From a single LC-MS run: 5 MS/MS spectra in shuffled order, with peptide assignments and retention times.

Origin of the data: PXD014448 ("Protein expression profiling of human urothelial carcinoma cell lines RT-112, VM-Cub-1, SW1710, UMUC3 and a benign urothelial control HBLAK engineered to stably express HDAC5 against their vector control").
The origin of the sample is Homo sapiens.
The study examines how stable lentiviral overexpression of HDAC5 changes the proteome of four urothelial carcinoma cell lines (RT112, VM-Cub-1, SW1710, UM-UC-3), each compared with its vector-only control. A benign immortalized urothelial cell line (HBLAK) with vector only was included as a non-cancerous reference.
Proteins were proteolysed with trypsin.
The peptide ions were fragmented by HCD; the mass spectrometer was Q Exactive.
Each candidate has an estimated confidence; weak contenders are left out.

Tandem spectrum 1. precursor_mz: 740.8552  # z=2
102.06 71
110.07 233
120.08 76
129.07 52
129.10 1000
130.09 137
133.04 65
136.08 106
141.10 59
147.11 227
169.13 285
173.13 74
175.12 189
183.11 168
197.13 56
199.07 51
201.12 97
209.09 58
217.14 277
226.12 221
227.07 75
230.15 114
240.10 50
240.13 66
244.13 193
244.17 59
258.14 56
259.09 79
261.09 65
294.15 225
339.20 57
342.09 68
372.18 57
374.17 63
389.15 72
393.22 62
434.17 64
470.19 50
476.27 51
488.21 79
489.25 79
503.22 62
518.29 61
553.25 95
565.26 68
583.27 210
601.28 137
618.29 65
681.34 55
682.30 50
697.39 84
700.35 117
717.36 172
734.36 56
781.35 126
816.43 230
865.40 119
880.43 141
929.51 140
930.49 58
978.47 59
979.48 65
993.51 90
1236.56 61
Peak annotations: 129.10 [y1-18], 816.43 [y7-64], 147.11 [y1], 294.15 [y2], 583.27 [b5-18], 717.36 [y6-64], 880.43 [y7], 929.51 [y8-64], 601.28 [b5], 130.09 [y1-17], 781.35 [y6], 700.35 [b6], 230.15 [y2-64], 553.25 [y4], 993.51 [y8], 489.25 [y4-64], 227.07 [b2-18], 389.15 [int VEC[+57.0215]], 102.06 [a1], 342.09 [b3-18], 133.04 [immonium C(cam)], 618.29 [y5-64], 393.22 [y3], 470.19 [b4-18], 682.30 [y5]
Best candidate: EDDKLVVEC[+57.0215]VM[+15.9949]K (99%)
tR = 23.7 min

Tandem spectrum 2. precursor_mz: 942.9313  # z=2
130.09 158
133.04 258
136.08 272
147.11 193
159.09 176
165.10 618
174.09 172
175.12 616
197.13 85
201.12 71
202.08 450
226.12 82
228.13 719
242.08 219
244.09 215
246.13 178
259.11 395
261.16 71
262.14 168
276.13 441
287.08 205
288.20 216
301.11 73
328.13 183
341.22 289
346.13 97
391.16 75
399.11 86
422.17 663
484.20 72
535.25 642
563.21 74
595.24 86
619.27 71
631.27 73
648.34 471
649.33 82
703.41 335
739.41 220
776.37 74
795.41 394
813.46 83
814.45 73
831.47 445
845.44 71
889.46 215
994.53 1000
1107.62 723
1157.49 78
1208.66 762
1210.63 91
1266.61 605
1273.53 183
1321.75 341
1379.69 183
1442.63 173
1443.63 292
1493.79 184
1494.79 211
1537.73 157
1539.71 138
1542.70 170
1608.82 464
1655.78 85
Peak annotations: 228.13 [int LGG], 422.17 [y3], 535.25 [y4], 1266.61 [y11], 648.34 [y5], 202.08 [b2], 259.11 [b3], 795.41 [y6], 133.04 [immonium C(cam)], 242.08 [b3-17], 147.11 [y1], 328.13 [b4-18], 1379.69 [y12], 174.09 [a2], 262.14 [y2], 130.09 [y1-17], 1539.71 [y13], 346.13 [b4]
Best candidate: NSGSC[+57.0215]LGGDEIFLLC[+57.0215]DK (99%)
tR = 84.2 min

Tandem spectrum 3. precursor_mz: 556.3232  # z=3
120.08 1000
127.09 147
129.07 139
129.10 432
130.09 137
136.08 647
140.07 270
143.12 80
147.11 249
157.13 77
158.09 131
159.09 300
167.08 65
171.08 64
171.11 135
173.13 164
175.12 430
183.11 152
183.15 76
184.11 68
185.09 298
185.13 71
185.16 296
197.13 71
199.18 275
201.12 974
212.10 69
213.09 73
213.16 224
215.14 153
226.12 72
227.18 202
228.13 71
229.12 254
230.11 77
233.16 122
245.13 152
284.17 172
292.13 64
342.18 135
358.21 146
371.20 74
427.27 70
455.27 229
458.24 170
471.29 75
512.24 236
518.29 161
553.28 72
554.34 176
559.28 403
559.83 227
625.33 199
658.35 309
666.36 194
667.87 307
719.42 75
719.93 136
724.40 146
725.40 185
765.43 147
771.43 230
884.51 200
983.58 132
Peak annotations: 120.08 [immonium F], 129.10 [y1-18], 559.28 [y5], 658.35 [y6], 147.11 [y1], 771.43 [y7], 455.27 [int PPFL], 884.51 [y8], 666.36 [b6-18], 554.34 [int PPFLV], 284.17 [y2], 458.24 [y4], 765.43 [b7-18], 358.21 [int PFL], 130.09 [y1-17], 342.18 [int PPF], 983.58 [y9], 230.11 [b2], 719.42 [y13(2+)], 371.20 [y3], 213.09 [b2-17], 553.28 [b5-18], 212.10 [b2-18]
Best candidate: QTPPFLVLLVTSSHK (99%)
tR = 94.5 min

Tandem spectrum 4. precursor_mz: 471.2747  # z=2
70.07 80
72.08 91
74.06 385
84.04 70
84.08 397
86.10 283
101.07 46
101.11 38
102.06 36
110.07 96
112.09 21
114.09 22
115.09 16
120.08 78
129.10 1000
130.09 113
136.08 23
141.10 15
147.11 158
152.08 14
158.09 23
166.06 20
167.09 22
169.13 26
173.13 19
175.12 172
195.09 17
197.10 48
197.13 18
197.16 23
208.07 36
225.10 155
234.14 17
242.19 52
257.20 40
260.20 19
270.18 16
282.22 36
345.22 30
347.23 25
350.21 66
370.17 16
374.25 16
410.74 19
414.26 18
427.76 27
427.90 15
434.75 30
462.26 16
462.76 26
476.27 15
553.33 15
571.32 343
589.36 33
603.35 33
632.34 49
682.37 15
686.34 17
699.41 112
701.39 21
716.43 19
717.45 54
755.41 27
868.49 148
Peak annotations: 129.10 [y1-18], 84.08 [immonium K-17], 86.10 [immonium L/I], 147.11 [y1], 225.10 [b2], 130.09 [y1-17], 110.07 [immonium H], 84.04 [immonium E-18], 717.45 [y6], 242.19 [y2-18], 197.10 [a2], 101.11 [immonium K], 102.06 [immonium E], 589.36 [y5], 427.76 [y7(2+)], 462.76 [p-17(2+)], 347.23 [y3], 260.20 [y2], 462.26 [p-18(2+)], 476.27 [y4]
Best candidate: SHKLESIK (99%)
tR = 16.9 min

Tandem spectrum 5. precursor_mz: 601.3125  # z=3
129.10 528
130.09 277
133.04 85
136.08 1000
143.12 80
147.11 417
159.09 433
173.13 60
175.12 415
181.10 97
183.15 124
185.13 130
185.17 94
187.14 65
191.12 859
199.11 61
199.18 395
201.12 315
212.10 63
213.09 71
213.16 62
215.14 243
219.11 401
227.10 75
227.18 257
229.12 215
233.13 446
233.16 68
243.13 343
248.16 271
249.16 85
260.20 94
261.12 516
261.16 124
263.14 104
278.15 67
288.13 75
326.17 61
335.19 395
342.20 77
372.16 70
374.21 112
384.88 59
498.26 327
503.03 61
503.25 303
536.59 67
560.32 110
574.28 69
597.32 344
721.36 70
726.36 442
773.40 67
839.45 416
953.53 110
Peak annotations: 136.08 [immonium Y], 191.12 [a2], 129.10 [y1-18], 261.12 [int PY], 233.13 [int PY-28], 726.36 [y6], 159.09 [y3-18(2+)], 147.11 [y1], 839.45 [y7], 219.11 [b2], 199.18 [int IL-28], 335.19 [y3], 597.32 [y5], 243.13 [int LE], 498.26 [y4], 201.12 [int EV-28], 503.25 [int EPYL], 130.09 [y1-17], 248.16 [y2], 227.18 [int IL], 215.14 [int LE-28], 229.12 [int EV], 374.21 [int PYL], 263.14 [int VY], 342.20 [int LEV], 227.10 [int EP], 721.36 [b6], 199.11 [int EP-28]
Best candidate: AFEPYLEILEVYSTK (99%)
tR = 114.9 min